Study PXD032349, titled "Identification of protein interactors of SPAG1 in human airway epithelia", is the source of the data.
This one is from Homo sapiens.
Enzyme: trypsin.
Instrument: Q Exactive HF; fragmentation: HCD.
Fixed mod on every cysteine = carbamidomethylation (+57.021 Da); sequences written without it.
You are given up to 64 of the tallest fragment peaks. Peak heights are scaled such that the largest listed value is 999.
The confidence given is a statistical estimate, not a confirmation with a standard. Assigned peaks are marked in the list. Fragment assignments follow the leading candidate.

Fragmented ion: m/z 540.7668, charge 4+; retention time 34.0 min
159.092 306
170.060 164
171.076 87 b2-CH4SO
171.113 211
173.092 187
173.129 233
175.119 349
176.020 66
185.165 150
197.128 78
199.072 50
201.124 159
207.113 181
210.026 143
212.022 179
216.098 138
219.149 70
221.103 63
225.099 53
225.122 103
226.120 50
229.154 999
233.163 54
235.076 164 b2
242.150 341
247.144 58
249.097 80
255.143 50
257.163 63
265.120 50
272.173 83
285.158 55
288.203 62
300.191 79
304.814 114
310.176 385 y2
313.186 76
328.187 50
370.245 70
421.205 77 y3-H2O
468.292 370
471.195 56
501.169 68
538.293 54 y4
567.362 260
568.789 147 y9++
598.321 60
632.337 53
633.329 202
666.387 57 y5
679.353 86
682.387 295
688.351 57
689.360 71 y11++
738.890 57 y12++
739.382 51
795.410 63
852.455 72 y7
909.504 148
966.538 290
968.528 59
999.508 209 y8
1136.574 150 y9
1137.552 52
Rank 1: M[+15.9949]SNTSFVIQHFADKVEYK 0.99
Modifications: oxidation on M1; Mass error: +1.1 ppm; Intensity explained: 17%; Backbone bonds with an ion: 9 of 17; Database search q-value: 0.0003; Protein match: Unconventional myosin-Vc (MYO5C, Q9NQX4); Position in protein: 541-558; Organism: Homo sapiens; Residues the ladder does not order: M1-S2, N3-F6, I8-Q9, A12-D13, V15-E16, Y17-K18